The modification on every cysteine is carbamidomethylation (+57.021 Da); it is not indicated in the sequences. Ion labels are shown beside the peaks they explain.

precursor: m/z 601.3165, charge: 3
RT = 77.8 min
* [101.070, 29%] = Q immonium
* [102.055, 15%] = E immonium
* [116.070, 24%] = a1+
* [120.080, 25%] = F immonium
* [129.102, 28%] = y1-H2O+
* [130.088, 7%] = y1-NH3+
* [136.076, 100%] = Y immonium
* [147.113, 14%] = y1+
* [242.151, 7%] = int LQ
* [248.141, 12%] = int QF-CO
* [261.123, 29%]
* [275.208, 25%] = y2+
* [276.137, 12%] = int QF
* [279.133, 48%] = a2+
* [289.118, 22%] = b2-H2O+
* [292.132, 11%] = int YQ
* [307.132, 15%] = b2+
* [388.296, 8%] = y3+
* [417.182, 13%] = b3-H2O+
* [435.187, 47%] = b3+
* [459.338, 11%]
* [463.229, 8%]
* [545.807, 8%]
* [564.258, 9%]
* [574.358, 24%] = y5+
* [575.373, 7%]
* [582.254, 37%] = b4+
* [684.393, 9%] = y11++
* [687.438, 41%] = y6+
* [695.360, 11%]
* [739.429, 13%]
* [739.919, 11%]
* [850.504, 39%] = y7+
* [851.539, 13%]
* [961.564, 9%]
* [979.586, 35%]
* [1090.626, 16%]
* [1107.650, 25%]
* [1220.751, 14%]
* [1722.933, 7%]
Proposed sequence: [+42.0106]-TYQFLQEYLDAIKK - 99%
Elemental formula: C85H128N18O25
Calculated mass: 1800.9298 Da
Precursor mass error: -1.2 ppm
Explained intensity: 73%
Backbone bonds with an ion: 9 of 13
Observed mass: 1800.928 Da

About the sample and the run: The biological source of the sample is Homo sapiens. Cleavage enzyme: trypsin. Fragmentation: HCD.